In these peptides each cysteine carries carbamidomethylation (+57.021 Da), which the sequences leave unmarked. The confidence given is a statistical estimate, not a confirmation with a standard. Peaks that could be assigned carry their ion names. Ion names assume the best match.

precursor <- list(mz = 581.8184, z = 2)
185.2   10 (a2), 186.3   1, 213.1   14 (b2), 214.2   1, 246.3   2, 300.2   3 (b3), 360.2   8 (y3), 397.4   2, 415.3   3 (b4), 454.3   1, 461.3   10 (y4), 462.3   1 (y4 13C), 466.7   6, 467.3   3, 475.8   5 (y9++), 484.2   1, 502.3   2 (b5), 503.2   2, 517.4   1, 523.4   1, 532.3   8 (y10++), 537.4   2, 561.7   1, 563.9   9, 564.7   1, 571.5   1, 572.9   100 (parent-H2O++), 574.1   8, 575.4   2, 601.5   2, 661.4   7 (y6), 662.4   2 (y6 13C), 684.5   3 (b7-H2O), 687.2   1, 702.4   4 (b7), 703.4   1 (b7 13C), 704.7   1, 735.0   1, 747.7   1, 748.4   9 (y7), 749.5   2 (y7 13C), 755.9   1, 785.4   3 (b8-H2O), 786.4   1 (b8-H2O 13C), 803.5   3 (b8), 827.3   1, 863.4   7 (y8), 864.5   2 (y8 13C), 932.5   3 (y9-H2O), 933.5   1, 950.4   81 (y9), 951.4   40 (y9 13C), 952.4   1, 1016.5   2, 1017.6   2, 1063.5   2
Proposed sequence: VLSDSSLTNVK
Conf.: 99%
Modifications: none
Formula: C49H87N13O19
Precursor mass error: -1.6 ppm
Matched intensity: 84%
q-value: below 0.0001

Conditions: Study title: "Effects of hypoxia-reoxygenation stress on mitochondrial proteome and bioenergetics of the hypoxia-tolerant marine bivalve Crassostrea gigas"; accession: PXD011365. The material is from Magallana gigas. Sample details: material: gill mitochondria; extract: phosphoprotein-enriched mitochondrial proteins. Proteolytic enzyme: trypsin. Frag. method: CID. Fragment masses are of low resolution, good to about 0.5 m/z.